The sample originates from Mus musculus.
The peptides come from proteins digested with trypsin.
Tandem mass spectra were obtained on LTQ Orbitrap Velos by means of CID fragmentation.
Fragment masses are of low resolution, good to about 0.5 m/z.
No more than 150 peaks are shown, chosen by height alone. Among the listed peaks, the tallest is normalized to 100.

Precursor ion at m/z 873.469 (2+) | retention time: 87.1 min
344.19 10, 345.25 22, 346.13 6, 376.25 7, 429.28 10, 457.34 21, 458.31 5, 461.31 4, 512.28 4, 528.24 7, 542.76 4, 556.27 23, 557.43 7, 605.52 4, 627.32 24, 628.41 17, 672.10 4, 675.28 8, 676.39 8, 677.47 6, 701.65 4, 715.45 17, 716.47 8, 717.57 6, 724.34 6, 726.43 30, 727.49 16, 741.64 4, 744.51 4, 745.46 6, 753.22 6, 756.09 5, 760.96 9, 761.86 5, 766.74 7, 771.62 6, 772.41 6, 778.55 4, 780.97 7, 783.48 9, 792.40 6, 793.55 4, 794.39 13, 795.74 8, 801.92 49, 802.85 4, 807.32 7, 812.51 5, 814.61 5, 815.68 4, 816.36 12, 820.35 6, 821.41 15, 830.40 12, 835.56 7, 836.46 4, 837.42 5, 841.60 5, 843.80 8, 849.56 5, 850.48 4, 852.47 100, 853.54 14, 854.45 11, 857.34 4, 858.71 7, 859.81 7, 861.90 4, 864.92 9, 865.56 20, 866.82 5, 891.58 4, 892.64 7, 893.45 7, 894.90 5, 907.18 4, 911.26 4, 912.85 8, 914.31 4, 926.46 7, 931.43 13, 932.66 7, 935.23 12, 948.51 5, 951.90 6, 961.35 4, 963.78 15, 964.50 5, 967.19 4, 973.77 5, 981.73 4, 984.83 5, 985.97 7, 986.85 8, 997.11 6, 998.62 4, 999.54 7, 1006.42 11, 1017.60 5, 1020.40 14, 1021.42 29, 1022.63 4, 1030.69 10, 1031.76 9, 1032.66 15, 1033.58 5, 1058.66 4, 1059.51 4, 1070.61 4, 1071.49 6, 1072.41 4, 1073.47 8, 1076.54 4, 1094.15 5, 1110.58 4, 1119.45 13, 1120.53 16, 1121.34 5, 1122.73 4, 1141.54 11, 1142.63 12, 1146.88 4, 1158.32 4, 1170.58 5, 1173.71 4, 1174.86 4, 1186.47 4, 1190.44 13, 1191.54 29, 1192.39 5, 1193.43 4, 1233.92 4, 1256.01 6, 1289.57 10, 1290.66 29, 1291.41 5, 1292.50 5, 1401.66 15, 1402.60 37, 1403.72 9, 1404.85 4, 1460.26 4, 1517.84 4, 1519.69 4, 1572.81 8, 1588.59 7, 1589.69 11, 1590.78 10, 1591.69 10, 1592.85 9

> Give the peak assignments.
b1 344.19 | y3 345.25 | a2 429.28 | b2 457.34 | b2 iso1 458.31 | a3 528.24 | b3 556.27 | b3 iso1 557.43 | b4 627.32 | b5 726.43 | b5 iso1 727.49 | b6 783.48 | b7-NH3 837.42 | b8-H2O 893.45 | y9 1020.40 | b9 1058.66 | y10 1119.45 | y11 1190.44 | y12 1289.57 | b11 1401.66 | y13 1402.60 | y13 iso1 1403.72

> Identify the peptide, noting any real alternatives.
(tmt)-NIVAVGAGFC(nem)DGLR [99%]